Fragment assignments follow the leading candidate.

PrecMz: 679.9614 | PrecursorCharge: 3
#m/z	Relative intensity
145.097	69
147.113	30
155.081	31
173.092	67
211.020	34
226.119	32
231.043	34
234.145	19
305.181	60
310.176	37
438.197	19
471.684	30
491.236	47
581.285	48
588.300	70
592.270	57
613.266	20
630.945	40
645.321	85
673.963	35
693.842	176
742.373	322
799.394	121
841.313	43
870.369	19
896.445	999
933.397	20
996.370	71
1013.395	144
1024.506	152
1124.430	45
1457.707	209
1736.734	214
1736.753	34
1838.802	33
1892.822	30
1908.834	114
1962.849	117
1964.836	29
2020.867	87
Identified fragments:
mz,ion
147.113,y1
234.145,y2
305.181,y3
588.300,y6
645.321,y7
742.373,y8
799.394,y9
896.445,y10
1024.506,y12
581.285,y13++
693.842,y15++
1457.707,y16
933.397,y17++
173.092,b2
155.081,b2-H2O
996.370,b7-H2O
1124.430,b9-H2O
145.097,a2
673.963,p-H2O+++
226.119,PQ internal
438.197,PGPAD internal
491.236,PQHGA internal
ID: ATC[Glutathione]APQHGAPGPGPADASK - high, 90%
Formula: C82H128N26O31S2 | Monoisotopic mass: 2036.8680 Da | Precursor mass error: -2.8 ppm | Matched intensity: 71% | Protein: Filamin-A (FLNA, P21333) | Residues: 2541-2559 | Residues the ladder does not order: A1-T2, P5-Q6, G8-A9, P14-D16

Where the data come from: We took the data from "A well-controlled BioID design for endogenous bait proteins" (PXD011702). The origin of the sample is Homo sapiens. Recorded for this sample: strain: HCT116; material: cells; treatment: doxorubicin and biotin; dose: doxorubicin 1 µM; biotin 50 µM; time: 24 h; medium: McCoy's 5A with dialyzed FBS; extract: streptavidin enrichment of biotinylated proteins. Digestion protease: trypsin. For these measurements the instrument was Q Exactive. Fragment peaks have been charge-reduced to 1+ wherever their charge could be determined.